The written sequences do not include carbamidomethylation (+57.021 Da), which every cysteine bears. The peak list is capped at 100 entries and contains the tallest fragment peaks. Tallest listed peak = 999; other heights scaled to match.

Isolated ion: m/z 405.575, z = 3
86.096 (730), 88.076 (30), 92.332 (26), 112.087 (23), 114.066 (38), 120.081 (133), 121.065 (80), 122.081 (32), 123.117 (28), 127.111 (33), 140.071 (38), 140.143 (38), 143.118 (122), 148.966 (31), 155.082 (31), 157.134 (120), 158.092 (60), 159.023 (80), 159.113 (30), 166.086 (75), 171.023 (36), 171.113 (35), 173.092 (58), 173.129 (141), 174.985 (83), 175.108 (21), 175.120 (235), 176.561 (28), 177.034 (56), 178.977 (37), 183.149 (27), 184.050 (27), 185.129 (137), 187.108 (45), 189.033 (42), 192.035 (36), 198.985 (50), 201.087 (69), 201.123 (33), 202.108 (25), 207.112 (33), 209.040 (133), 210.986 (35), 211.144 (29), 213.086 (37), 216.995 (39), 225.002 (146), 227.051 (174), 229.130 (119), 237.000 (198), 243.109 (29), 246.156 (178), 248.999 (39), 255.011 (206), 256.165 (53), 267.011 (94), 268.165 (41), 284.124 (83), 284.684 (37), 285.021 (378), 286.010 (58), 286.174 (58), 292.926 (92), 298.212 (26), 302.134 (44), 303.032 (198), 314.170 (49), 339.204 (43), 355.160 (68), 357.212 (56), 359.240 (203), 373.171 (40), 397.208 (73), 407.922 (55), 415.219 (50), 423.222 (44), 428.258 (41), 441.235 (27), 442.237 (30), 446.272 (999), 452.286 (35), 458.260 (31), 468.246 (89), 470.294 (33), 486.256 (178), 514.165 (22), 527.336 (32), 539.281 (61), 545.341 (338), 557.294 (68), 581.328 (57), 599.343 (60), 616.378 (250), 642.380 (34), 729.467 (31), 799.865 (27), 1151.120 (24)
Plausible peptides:
1) LAETALAVSIAR: 0.99
PTMs: none | Calculated monoisotopic mass: 1213.7030 Da | Neutral mass: 1213.703 Da | Residues the ladder does not order: L1-A2
Fragment annotation:
- immonium L/I, 86.096
- immonium R-NH3, 112.087
- int. AV-CO, 143.118
- int. TA-H2O, 155.082
- a2, 157.134
- y1-NH3, 158.092
- int. VS-CO, 159.113
- int. AV, 171.113
- int. TA, 173.092
- int. SI-CO, 173.129
- y1, 175.120
- b2, 185.129
- int. VS, 187.108
- int. AE, 201.087
- int. SI, 201.123
- y2-NH3, 229.130
- y2, 246.156
- int. ALA, 256.165
- int. AET-H2O, 284.124
- a3, 286.174
- int. AET, 302.134
- b3, 314.170
- int. TALA, 357.212
- y3, 359.240
- int. AETA, 373.171
- b4-H2O, 397.208
- b4, 415.219
- y4-H2O, 428.258
- y4, 446.272
- a5, 458.260
- b5-H2O, 468.246
- b5, 486.256
- y5-H2O, 527.336
- y5, 545.341
- b6-H2O, 581.328
- b6, 599.343
- y6, 616.378
- y7, 729.467

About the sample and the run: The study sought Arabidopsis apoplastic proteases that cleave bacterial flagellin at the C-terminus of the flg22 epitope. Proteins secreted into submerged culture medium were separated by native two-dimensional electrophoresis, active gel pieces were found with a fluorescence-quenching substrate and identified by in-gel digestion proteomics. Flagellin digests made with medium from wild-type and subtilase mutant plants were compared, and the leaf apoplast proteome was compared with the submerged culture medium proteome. Protein digestion was performed with trypsin. Data were collected with HCD fragmentation on Q Exactive.